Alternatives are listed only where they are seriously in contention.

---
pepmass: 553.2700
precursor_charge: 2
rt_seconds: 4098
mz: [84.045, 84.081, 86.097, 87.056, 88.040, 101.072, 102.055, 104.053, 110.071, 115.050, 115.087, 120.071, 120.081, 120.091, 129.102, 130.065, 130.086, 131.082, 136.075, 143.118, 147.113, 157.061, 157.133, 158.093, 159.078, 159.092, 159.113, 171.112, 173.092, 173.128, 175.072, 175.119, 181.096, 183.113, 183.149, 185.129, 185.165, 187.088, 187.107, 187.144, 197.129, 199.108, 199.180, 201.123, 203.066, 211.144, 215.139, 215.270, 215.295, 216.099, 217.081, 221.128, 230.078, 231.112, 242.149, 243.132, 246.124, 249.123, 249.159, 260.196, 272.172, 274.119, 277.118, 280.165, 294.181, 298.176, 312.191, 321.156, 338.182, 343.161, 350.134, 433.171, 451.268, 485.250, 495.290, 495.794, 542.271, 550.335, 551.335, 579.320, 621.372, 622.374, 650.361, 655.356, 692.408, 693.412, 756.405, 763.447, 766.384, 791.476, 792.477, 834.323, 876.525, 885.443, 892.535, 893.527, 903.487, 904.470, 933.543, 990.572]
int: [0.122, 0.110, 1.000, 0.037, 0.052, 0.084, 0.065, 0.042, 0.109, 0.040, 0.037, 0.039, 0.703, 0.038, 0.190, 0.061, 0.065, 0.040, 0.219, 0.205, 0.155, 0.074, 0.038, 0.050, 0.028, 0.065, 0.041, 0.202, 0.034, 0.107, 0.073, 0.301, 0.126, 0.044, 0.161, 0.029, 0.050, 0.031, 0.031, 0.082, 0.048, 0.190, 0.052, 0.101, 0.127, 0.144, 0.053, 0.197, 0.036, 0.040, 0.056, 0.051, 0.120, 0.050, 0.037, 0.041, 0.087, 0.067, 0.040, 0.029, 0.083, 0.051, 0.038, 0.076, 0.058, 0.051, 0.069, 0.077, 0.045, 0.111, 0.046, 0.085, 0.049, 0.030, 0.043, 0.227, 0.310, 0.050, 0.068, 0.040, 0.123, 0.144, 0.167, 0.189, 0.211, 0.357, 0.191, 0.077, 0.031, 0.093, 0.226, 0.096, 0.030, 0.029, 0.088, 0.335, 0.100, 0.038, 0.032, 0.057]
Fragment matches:
175.119: y1
338.182: y2
485.250: y3
542.271: y4
655.356: y5
756.405: y6
203.066: b2
350.134: b3
158.093: y1-NH3
321.156: y2-NH3
433.171: b4-H2O
175.072: a2
86.097: immonium L/I
88.040: immonium D
120.081: immonium F
136.075: immonium Y
Peptide: SDFTIGFYR (secure, 99%)
Chemical formula: C52H72N12O15
Calculated monoisotopic mass: 1104.5240 Da
Error: +1.3 ppm
Intensity explained: 32%
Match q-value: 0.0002
Stretches of unproven order: S1-D2
Looks chimeric with: LPTVAAVIYR, 2+, precursor 551.83. Ions: b2 211.144, b3 312.191, y3 451.268, y4 550.335, y5 621.372, y6 692.408, y7 791.476

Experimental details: Digestion: trypsin. Spectra from Q Exactive HF-X, fragmentation method HCD.